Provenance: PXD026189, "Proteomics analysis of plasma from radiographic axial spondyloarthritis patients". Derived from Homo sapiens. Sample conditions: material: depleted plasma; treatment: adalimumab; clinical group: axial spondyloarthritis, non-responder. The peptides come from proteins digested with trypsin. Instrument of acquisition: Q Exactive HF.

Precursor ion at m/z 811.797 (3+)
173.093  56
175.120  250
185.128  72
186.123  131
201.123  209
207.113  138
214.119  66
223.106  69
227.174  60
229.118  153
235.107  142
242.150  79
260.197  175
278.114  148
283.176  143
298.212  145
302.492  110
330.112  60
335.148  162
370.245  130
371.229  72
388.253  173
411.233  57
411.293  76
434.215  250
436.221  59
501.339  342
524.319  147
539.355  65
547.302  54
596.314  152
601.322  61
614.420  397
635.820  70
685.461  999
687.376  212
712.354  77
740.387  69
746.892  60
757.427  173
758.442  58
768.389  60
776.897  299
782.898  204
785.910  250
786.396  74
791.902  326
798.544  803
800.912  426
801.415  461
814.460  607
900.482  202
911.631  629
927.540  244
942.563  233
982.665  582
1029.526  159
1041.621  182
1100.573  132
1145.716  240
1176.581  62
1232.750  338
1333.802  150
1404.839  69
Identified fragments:
260.197	y2
388.253	y3
501.339	y4
614.420	y5
685.461	y6
798.544	y7
911.631	y8
982.665	y9
1145.716	y10
1232.750	y11
1333.802	y12
1404.839	y13
283.176	b3
411.233	b4
524.319	b5
687.376	b6
801.415	b7
900.482	b8
1029.526	b9
1100.573	b10
601.322	b11²⁺
370.245	y3-H2O
371.229	y3-NH3
758.442	y14-H2O²⁺
635.820	b12-H2O²⁺
173.093	AT internal
185.128	AL internal
186.123	GK internal
201.123	VE-CO internal
207.113	YA-CO internal
214.119	NV internal
227.174	LL internal
229.118	VE internal
235.107	YA internal
242.150	QL internal
278.114	YN internal
298.212	ALL internal
411.293	LLAL internal
Assignment: PGKQLYNVEATSYALLALLQLK (high, 99%)
Mods: none | Molecular formula: C113H185N27O32 | Backbone bonds with an ion: 18 of 21 | From protein: Complement C3 (C3, P01024) | Residues: 1223-1244 | Taxon: Homo sapiens | Neutral mass: 2432.369 Da